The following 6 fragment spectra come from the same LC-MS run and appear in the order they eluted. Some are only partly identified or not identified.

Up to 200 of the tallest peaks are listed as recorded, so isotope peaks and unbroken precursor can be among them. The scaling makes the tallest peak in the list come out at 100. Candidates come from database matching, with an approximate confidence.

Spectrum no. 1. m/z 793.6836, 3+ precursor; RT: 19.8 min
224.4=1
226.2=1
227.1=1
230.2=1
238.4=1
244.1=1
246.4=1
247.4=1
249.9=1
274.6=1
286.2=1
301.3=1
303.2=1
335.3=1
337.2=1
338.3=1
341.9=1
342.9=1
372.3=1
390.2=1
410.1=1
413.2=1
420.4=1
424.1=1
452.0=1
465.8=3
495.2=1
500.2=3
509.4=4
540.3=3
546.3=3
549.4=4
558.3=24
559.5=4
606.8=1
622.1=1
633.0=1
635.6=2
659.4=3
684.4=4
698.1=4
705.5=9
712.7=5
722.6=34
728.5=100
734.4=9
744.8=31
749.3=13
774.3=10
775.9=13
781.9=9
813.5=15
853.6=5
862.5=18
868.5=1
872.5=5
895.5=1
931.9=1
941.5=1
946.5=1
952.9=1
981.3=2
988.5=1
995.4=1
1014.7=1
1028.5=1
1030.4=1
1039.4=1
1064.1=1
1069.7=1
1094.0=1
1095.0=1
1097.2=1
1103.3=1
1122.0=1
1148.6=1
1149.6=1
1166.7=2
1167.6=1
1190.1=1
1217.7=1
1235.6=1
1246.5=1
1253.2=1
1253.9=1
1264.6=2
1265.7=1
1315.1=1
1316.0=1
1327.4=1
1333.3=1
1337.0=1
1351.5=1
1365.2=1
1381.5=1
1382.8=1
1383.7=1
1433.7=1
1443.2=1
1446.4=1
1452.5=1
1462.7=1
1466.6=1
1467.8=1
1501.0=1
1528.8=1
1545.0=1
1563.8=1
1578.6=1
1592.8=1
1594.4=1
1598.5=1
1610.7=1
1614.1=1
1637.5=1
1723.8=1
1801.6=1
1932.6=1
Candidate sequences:
- (tmt)-SC(cam)S(ph)IDRSPGAGSLGS(ph)PASQR - likely
- (tmt)-S(ph)C(cam)SIDRSPGAGSLGS(ph)PASQR - unlikely
The doubt is over which residue is modified.
Measured neutral mass: 2378.029 Da
Marked peaks, assuming the first: 465.8 = b6-H3PO4^2+, 509.4 = b7-H3PO4^2+, 540.3 = y5-H2O, 546.3 = b3-H3PO4, 558.3 = y5, 559.5 = y5 iso1, 659.4 = b4-H3PO4, 684.4 = y7-H3PO4, 705.5 = y15-H3PO4^2+, 774.3 = b5-H3PO4, 862.5 = b15-H3PO4^2+, 872.5 = b5, 1166.7 = y13-H3PO4, 1264.6 = y13, 1265.7 = y13 iso1

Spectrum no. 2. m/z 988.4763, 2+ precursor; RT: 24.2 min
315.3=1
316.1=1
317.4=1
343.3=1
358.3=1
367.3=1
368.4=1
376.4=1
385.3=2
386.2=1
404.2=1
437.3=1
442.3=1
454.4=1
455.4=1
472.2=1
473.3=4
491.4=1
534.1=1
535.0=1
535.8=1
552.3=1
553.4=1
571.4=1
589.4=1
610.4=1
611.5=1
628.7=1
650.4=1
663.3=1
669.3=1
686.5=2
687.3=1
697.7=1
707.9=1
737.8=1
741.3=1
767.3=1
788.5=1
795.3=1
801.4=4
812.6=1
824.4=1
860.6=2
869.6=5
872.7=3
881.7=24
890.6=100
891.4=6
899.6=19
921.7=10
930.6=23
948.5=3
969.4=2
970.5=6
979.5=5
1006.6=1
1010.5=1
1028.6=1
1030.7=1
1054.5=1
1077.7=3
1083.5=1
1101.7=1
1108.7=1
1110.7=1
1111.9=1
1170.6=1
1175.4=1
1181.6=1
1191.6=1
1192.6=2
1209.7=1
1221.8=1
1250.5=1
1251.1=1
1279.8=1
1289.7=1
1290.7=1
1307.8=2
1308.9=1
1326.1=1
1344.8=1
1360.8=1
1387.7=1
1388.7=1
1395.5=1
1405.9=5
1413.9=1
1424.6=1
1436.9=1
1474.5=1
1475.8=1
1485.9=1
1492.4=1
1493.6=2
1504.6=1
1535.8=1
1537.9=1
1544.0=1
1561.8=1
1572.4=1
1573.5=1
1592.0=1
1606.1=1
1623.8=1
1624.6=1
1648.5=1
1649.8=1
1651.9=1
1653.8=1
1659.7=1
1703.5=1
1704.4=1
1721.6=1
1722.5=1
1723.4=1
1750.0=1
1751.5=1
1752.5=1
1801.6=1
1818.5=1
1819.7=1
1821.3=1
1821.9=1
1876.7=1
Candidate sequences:
- (tmt)-SSS(ph)PVTELASRS(ph)PIR - unlikely
- (tmt)-SSS(ph)PVT(ph)ELASRSPIR - unlikely
- (tmt)-SSS(ph)PVTELAS(ph)RSPIR - unlikely
- (tmt)-S(ph)SSPVTELASRS(ph)PIR - unlikely
The doubt is over which residue is modified.
Measured neutral mass: 1974.938 Da
Marked peaks, assuming the first: 385.3 = y3, 473.3 = b3-H3PO4, 881.7 = y8-H3PO4, 899.6 = b7-H3PO4, 1307.8 = y12-H3PO4, 1308.9 = y12-H3PO4 iso1, 1405.9 = y12

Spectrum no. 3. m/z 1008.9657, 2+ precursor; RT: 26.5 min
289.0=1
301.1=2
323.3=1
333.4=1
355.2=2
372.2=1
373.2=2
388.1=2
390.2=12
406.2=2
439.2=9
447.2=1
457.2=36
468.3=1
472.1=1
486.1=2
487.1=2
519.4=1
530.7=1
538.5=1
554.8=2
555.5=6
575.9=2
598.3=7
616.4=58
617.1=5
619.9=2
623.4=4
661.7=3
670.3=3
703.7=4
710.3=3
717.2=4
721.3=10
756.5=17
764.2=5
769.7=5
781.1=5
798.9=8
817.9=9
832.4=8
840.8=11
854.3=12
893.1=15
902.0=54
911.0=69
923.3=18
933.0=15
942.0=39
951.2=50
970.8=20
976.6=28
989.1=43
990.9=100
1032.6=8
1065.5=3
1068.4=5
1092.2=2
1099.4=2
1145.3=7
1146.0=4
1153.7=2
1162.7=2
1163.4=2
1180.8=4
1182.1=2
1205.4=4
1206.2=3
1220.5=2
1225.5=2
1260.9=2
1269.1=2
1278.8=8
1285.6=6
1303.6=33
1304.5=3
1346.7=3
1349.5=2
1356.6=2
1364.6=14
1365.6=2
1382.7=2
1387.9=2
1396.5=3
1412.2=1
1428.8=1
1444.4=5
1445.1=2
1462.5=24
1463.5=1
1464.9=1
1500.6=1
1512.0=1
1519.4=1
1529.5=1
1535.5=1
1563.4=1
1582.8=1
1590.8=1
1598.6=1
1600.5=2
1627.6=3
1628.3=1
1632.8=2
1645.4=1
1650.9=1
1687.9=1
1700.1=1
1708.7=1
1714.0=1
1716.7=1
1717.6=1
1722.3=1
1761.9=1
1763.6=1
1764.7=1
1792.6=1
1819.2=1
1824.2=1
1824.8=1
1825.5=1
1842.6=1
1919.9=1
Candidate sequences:
- (tmt)-ASS(ph)PSPLTIGT(ph)PESQR - probable
Chemical formula: C76[13C]4H136N21[15N]O34P2 | Measured neutral mass: 2015.917 Da | Residues whose order the peaks leave open: A1-S3, P4-S5, P6-L7, T8-I9, G10-T11, P12-E13, S14-R16
Marked peaks: 390.2 = y3, 457.2 = b3-H3PO4, 598.3 = y5-H2O, 616.4 = y5, 721.3 = b5-H2O, 756.5 = y7-H3PO4, 854.3 = y7, 1032.6 = b8-H2O, 1065.5 = b9-H3PO4, 1068.4 = y9, 1180.8 = y11-H3PO4, 1278.8 = y11, 1303.6 = b11-H3PO4, 1304.5 = b11-H3PO4 iso1, 1364.6 = y13-H3PO4, 1365.6 = y13-H3PO4 iso1, 1462.5 = y13, 1463.5 = y13 iso1, 1627.6 = b13

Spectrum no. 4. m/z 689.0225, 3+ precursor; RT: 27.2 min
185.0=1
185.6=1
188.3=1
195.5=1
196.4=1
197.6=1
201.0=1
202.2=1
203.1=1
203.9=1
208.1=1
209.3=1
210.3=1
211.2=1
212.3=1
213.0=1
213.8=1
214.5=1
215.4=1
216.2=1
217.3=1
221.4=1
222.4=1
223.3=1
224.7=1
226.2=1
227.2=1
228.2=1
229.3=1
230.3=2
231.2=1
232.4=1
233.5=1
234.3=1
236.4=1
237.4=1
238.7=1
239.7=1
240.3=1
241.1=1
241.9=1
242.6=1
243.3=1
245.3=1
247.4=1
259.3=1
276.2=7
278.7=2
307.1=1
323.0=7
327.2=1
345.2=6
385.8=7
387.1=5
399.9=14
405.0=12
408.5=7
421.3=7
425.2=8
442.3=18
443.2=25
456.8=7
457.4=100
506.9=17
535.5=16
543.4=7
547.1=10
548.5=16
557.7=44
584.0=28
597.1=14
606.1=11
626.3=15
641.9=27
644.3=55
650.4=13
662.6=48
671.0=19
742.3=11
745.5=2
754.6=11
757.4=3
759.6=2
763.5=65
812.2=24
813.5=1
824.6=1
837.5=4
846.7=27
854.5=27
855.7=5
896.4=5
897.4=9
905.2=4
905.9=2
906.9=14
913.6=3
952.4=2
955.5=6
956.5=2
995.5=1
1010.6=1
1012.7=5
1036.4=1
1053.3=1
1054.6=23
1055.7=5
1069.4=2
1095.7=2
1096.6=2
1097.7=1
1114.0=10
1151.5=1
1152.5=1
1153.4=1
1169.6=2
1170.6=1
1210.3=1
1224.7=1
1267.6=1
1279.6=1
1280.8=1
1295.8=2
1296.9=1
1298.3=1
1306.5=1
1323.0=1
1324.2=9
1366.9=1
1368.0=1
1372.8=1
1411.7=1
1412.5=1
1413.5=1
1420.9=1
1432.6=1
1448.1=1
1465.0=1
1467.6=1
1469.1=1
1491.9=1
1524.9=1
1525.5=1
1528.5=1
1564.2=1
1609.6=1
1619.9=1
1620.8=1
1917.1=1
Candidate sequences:
- (tmt)-IGRIEDVTPIPSDS(ph)TR - probable
Chemical formula: C82[13C]4H147N23[15N]O32P | Measured neutral mass: 2064.046 Da | Residues whose order the peaks leave open: I1-G2, I4-D6, T8-P9, P11-S12, S14-R16
Marked peaks: 278.7 = b3^2+, 399.9 = b2, 457.4 = b6^2+, 506.9 = b7^2+, 547.1 = y5-H3PO4, 548.5 = b8-H2O^2+ or b8-NH3^2+, 557.7 = y4 or b8^2+, 597.1 = b9-NH3^2+ or b9-H2O^2+, 606.1 = b9^2+, 644.3 = y6-H3PO4, 662.6 = b10^2+, 754.6 = b12^2+, 812.2 = b13^2+, 846.7 = b14-H3PO4^2+

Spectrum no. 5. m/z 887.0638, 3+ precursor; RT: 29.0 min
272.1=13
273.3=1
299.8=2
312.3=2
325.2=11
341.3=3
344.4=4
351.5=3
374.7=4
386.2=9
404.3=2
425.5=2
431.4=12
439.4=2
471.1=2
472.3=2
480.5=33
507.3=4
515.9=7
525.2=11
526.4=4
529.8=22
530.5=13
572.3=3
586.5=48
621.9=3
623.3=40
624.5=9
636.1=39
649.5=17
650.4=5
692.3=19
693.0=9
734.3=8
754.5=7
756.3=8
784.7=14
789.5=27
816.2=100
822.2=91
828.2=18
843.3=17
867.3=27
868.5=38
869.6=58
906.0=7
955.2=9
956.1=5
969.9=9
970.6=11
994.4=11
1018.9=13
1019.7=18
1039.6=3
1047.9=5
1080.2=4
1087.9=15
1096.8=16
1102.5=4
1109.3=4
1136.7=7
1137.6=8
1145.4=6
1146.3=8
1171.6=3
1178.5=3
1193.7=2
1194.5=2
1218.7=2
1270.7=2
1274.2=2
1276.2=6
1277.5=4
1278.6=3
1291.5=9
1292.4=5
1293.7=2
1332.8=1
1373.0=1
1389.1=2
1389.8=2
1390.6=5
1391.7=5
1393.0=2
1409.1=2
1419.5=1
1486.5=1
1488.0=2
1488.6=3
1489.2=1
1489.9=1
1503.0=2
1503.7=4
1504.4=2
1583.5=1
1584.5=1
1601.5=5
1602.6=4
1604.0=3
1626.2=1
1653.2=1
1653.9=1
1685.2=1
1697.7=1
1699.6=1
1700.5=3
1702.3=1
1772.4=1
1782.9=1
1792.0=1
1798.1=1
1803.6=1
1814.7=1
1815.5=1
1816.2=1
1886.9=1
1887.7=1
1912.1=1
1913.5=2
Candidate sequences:
- (tmt)-ES(ph)SESTNTTIEDEDT(ph)K(tmt)VR - unlikely
- (tmt)-ESS(ph)ESTNTTIEDEDT(ph)K(tmt)VR - unlikely
- (tmt)-ESSES(ph)TNTTIEDEDT(ph)K(tmt)VR - unlikely
- (tmt)-ESSEST(ph)NTTIEDEDT(ph)K(tmt)VR - unlikely
The doubt is over which residue is modified.
Measured neutral mass: 2658.170 Da
Marked peaks, assuming the first: 586.5 = y7^2+, 623.3 = b9^2+, 867.3 = b13^2+ or y13-H3PO4^2+, 1018.9 = y16-H3PO4^2+, 1039.6 = y6-NH3, 1145.4 = b8, 1171.6 = y7, 1194.5 = b17-H3PO4^2+, 1390.6 = b11-H3PO4, 1488.6 = b11

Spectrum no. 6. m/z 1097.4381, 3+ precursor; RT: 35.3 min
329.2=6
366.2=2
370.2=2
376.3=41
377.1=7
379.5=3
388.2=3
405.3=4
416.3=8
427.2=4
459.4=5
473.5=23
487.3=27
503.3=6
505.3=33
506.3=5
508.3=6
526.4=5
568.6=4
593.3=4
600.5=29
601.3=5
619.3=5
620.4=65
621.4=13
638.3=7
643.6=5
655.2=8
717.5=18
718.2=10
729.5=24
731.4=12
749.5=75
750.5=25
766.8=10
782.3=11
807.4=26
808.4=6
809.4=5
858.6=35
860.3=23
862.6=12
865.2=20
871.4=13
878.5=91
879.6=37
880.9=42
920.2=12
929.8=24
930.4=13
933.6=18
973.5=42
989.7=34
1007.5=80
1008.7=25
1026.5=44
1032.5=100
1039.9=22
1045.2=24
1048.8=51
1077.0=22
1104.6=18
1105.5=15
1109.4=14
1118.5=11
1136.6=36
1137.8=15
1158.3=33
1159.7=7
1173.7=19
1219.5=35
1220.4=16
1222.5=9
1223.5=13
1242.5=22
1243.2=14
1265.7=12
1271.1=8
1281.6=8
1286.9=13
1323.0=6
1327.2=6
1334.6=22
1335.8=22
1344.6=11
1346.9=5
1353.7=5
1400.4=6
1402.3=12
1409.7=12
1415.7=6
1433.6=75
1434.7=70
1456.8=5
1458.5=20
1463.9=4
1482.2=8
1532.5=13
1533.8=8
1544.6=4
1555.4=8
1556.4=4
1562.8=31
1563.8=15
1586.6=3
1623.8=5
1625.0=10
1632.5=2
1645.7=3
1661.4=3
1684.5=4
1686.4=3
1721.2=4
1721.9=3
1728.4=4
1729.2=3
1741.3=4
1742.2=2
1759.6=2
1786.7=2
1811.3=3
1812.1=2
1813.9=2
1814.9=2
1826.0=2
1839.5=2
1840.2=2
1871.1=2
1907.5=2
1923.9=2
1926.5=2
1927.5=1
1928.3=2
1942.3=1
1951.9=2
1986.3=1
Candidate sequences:
- (tmt)-VSALEEDMDDVES(ph)S(ph)EEEEEEDEK(tmt) - confident
Chemical formula: C121[13C]8H204N26[15N]2O65P2S | Measured neutral mass: 3289.292 Da | Residues whose order the peaks leave open: A3-L4, S13-E15
Marked peaks: 329.2 = b1, 376.3 = y1, 416.3 = b2, 459.4 = a3, 487.3 = b3 or y2-H2O, 505.3 = y2, 506.3 = y2 iso1, 600.5 = b4, 601.3 = b4 iso1, 620.4 = y3, 621.4 = y3 iso1, 717.5 = b11^2+, 729.5 = b5, 731.4 = y4-H2O, 749.5 = y4, 750.5 = y4 iso1, 782.3 = b12^2+, 858.6 = b6, 865.2 = y11^2+ or b13^2+, 878.5 = y5, 879.6 = y5 iso1, 929.8 = y12^2+ or y13-H3PO4^2+, 973.5 = b7, 1007.5 = y6, 1008.7 = y6 iso1, 1045.2 = y15-H3PO4^2+, 1104.6 = b8, 1105.5 = b8 iso1, 1118.5 = y7-H2O, 1136.6 = y7, 1158.3 = b18-H3PO4^2+, 1159.7 = y16^2+, 1219.5 = b9, 1220.4 = b9 iso1, 1222.5 = b19-H3PO4^2+, 1265.7 = y8, 1281.6 = y18^2+, 1286.9 = b20-H3PO4^2+, 1327.2 = b20-H2O^2+, 1334.6 = b10, 1344.6 = b21-H3PO4^2+, 1353.7 = y20-H3PO4^2+, 1415.7 = b11-H2O, 1433.6 = b11, 1434.7 = b11 iso1, 1458.5 = b22^2+, 1544.6 = y10-NH3, 1562.8 = b12, 1563.8 = b12 iso1, 1759.6 = y12-H3PO4

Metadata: The material is from Homo sapiens. The study asks which protein expression and phosphorylation changes follow microtubule depolymerization by vincristine in G1-phase primary acute lymphoblastic leukemia cells. Elutriated G1 cells were treated with vehicle or vincristine for 12 h, with or without palbociclib pretreatment to block death induction, in biological triplicate and measured by TMT-multiplexed phosphoproteomics and total proteomics. Conditions of this sample: strain: ALL-5 primary acute lymphoblastic leukemia cells; material: cells (G1 phase, elutriated); health: acute lymphoblastic leukemia; medium: Iscove's Modified Dulbecco's Medium with supplements; extract: phosphopeptide enriched (TiO2 and Fe-NTA). The protease here was trypsin. Measured on Orbitrap Fusion Lumos. Expect fragment mass errors of up to 0.5 m/z.